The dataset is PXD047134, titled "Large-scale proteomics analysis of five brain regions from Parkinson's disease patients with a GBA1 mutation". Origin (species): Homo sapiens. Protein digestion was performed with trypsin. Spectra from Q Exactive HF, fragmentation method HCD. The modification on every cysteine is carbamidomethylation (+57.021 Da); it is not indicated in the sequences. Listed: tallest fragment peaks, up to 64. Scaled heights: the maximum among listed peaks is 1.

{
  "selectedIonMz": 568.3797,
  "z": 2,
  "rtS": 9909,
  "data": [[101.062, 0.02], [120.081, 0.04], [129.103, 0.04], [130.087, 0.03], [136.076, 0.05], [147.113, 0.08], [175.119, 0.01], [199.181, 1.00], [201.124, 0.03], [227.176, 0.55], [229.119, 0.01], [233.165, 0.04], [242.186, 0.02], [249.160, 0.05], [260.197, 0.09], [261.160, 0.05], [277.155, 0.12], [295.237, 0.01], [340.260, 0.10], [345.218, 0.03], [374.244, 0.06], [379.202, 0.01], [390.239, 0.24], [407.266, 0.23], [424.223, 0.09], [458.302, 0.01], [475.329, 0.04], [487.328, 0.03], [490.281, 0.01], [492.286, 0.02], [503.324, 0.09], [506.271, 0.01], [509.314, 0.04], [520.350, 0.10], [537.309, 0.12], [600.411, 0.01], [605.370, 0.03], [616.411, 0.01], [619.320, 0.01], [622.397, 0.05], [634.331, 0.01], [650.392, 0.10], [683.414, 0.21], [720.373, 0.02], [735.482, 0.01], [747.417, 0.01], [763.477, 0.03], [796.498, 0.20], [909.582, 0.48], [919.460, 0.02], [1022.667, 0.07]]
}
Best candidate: IILLYIFLK
ID confidence: confident
Also possible: none
PTMs: none; Molecular formula: C60H98N10O11; Theoretical neutral mass: 1134.7417 Da; Share of listed intensity explained: 87%; Taxon: Homo sapiens; Observed mass: 1134.745 Da
Peak labels: {"120.081": "Imm-F", "129.103": "y1-H2O", "130.087": "y1-NH3", "136.076": "Imm-Y", "147.113": "y1", "199.181": "a2", "227.176": "b2", "233.165": "int IF-CO", "242.186": "y2-H2O", "249.160": "int LY-CO", "260.197": "y2", "261.160": "int IF", "277.155": "int LY", "340.260": "b3", "374.244": "int IFL", "390.239": "y3-NH3", "407.266": "y3", "424.223": "int YIF", "503.324": "y4-NH3", "520.350": "y4", "537.309": "int LYIF", "616.411": "b5", "683.414": "y5", "796.498": "y6", "909.582": "y7", "1022.667": "y8"}